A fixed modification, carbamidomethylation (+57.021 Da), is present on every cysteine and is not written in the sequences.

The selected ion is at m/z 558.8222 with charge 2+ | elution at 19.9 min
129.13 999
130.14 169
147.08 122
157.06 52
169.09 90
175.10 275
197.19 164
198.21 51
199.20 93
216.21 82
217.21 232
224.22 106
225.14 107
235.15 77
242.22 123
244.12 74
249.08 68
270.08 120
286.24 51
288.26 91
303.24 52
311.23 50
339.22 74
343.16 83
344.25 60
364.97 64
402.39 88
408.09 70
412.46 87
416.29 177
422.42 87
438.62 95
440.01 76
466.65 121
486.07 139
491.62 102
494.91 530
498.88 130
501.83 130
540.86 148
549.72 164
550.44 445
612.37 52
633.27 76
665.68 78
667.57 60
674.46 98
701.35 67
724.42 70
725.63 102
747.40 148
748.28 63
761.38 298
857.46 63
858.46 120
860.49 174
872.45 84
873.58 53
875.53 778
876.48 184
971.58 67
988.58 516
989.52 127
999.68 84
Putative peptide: KLNSEELRK - 0.99
PTMs: none | Molecular formula: C47H85N15O16 | Precursor mass error: -0.0 ppm | Explained intensity: 51% | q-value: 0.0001 | Measured neutral mass: 1115.630 Da
Annotated peaks: y1-H2O at 129.13; y1 at 147.08; b2-H2O at 224.22; b2-NH3 at 225.14; b2 at 242.22; y2-NH3 at 286.24; y2 at 303.24; b3-NH3 at 339.22; y3 at 416.29; y8^2 at 494.91; precursor-H2O^2 at 549.72; y5 at 674.46; b6 at 701.35; y6 at 761.38; y7-H2O at 857.46; y7-NH3 at 858.46; y7 at 875.53; y7 iso1 at 876.48; y8-NH3 at 971.58; y8 at 988.58; y8 iso1 at 989.52

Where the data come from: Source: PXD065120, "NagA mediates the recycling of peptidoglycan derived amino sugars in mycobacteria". The analysed material came from Mycolicibacterium smegmatis. Sample details: material: whole cells; medium: Middlebrook 7H9; time: mid-exponential phase (OD600 0.8); genotype: nagA deletion mutant. Proteins were subjected to digestion with trypsin. Run on Orbitrap Fusion. Fragment m/z values are accurate only to about 0.5.